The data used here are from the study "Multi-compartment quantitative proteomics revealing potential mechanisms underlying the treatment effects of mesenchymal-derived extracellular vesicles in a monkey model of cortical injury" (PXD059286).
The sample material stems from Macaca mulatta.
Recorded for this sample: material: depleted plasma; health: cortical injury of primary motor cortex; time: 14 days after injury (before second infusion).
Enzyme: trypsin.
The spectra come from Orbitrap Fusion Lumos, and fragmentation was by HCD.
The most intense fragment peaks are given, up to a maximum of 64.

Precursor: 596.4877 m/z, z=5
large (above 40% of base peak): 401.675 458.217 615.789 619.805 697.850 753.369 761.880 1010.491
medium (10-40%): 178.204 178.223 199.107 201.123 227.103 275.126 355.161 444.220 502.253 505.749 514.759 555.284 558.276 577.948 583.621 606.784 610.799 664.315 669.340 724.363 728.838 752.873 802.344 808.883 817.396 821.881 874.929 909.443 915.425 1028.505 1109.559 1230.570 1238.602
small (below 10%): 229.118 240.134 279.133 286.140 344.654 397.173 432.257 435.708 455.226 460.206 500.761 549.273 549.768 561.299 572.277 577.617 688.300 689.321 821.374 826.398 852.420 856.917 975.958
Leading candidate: HHQGPMNLLSDPEQGVEVTGQYEREK - 0.99
Modified residues: none | Elemental formula: C126H196N38O44S | Mass error: +1.1 ppm | Share of listed intensity explained: 88% | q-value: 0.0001 | Order not fixed by the main ion series: Q3-G4, R24-K26
Peak labels:
- 199.107: internal PE-CO
- 201.123: internal LS
- 227.103: internal PE
- 229.118: internal VE
- 275.126: b2
- 279.133: b5(2+)
- 286.140: internal GVE
- 344.654: b6(2+)
- 355.161: internal PEQ
- 401.675: b7(2+)
- 432.257: y3
- 455.226: y7(2+)
- 458.217: b8(2+)
- 460.206: b4
- 505.749: y8(2+)
- 514.759: b9(2+)
- 549.273: b10-H2O(2+)
- 555.284: y9(2+)
- 558.276: b10(2+)
- 561.299: y4
- 583.621: y15(3+)
- 606.784: b11-H2O(2+)
- 610.799: y10-H2O(2+)
- 615.789: b11(2+)
- 619.805: y10(2+)
- 664.315: b12(2+)
- 669.340: y11(2+)
- 688.300: b6
- 697.850: y12(2+)
- 724.363: y5
- 728.838: b13(2+)
- 752.873: y13-H2O(2+)
- 753.369: y13-NH3(2+)
- 761.880: y13(2+)
- 802.344: b7
- 817.396: y14-H2O(2+)
- 821.374: b15(2+)
- 821.881: b15(2+) iso1
- 826.398: y14(2+)
- 852.420: y6
- 874.929: y15(2+)
- 909.443: y7
- 915.425: b8
- 975.958: y17(2+)
- 1010.491: y8
- 1028.505: b9
- 1109.559: y9
- 1230.570: b11
- 1238.602: y10